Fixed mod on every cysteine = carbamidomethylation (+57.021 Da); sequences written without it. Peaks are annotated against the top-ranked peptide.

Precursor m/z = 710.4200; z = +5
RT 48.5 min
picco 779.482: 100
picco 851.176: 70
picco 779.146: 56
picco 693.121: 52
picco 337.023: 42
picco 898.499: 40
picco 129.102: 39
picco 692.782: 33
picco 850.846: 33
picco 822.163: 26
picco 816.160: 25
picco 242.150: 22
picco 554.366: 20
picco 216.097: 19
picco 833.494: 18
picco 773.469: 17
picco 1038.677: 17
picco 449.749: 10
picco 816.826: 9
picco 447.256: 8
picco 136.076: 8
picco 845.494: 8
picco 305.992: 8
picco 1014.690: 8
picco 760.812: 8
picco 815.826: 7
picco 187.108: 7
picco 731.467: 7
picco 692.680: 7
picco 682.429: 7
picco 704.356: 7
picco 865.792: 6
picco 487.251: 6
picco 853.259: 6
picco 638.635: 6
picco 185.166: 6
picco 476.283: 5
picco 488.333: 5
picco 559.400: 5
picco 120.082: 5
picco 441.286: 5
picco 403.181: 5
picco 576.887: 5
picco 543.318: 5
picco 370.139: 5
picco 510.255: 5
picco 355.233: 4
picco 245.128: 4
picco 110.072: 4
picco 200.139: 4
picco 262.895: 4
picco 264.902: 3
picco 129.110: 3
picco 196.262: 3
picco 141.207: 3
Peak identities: 1014.690: y9, 1038.677: y18^2, 692.782: y18^3, 779.146: y21^3, 850.846: y23^3, 200.139: b2, 441.286: b4, 554.366: b5, 682.429: b6, 898.499: b8, 449.749: b8^2, 129.102: y1-H2O, 355.233: QLL internal, 403.181: TDVS internal, 110.072: H immonium, 120.082: F immonium, 693.121: y18^3 iso1, 779.482: y21^3 iso1, 851.176: y23^3 iso1
Proposed sequence: AKQLLQTDVSQGSDPFVKIQLVHGLKLVKTKK with an M+1 precursor (85%); AKQLLQTDVSQ(deam)GSDPFVKIQLVHGLKLVKTKK (5%)
The extra dalton could be deamidation or an isotope peak.
Formula: C161H276N44O45
Calculated monoisotopic mass: 3546.0661 Da
Explained intensity: 60%
Bond coverage: 9 of 31
Source protein: Synaptotagmin-17 (SYT17, Q9BSW7)
Protein's organism: Homo sapiens
Precursor neutral mass: 3547.064 Da (M+1 peak)
Order not fixed by the main ion series: A1-K2, Q3-L4, T7-D8, S10-Q11, G12-D14, P15-H23, G24-K32

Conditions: Derived from Homo sapiens. Proteins were digested with trypsin. Dissociation method: HCD.